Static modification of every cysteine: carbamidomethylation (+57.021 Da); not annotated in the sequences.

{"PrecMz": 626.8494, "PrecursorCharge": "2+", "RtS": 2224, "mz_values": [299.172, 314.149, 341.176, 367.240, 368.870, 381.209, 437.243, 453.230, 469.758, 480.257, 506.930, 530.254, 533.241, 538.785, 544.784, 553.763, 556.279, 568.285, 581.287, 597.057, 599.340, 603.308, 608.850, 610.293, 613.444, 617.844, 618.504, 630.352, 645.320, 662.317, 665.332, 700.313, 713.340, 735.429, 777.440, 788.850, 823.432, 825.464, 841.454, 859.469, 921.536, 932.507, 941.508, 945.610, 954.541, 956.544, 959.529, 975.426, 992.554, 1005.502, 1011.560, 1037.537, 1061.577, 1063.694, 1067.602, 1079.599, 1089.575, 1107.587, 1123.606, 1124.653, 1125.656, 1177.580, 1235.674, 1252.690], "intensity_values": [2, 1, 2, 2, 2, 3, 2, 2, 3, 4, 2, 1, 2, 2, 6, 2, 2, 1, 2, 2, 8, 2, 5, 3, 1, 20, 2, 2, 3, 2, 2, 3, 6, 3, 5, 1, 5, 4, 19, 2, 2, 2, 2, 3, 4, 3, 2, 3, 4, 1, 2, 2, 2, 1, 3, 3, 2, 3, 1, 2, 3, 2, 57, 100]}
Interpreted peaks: y3 at 381.209, y5 at 645.320, y7 at 841.454, y8 at 954.541, y9 at 1067.602, y10 at 1124.653, b3 at 299.172, b9 at 959.529, y7-H2O at 823.432, y10-NH3 at 1107.587, b9-H2O at 941.508, b10-NH3 at 1089.575, precursor-H2O++ at 617.844
ID: QGLLPVLESFK with a sodium ion in place of a proton (+21.982 Da); the site is not settled
Match confidence: highly likely, 90%
From protein: Apolipoprotein A-I (APOA1, P02647); Position in protein: 240-250

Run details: Taxonomy: Homo sapiens. Digested with trypsin. The spectra were recorded on maXis.